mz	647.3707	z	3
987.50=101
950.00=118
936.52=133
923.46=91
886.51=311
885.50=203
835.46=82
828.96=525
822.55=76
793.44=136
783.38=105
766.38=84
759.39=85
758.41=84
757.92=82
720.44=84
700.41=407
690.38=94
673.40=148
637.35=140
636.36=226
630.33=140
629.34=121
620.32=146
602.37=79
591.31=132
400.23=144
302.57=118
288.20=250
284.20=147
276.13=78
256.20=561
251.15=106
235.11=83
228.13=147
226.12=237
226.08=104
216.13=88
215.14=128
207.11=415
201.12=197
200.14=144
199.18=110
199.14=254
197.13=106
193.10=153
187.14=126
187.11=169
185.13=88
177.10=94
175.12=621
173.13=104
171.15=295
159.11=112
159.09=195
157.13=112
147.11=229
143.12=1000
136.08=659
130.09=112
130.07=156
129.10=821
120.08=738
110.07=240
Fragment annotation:
  175.12 y1
  636.36 y10++
  700.41 y11++
  757.92 y12++
  793.44 y13++
  828.96 y14++
  885.50 y15++
  284.20 b2
  143.12 a1
  256.20 a2
  136.08 imm(Y)
Putative peptide: [+57.0215]-ILAADKPYILPDELRR
ID confidence: very weak
Neutral mass: 1939.090 Da

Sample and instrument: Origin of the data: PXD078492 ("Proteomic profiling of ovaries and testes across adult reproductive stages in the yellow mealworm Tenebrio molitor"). The sample under study is from Tenebrio molitor. The study profiles the proteomes of adult yellow mealworm gonads to follow reproductive ageing. Ovaries and testes were taken from one eclosion cohort at 1, 20 and 50 days after eclosion: newly emerged adults, peak oviposition and post-peak. Gonad proteins digested to peptides; EASY-nLC 1200 with C18 trap and 15 cm analytical column, 120-min gradient, Q Exactive HF, data-dependent acquisition. Recorded for this sample: material: ovary; time: 1 days post-eclosion. The digest was prepared with trypsin. The measurements used Q Exactive HF as the mass spectrometer and HCD for fragmentation.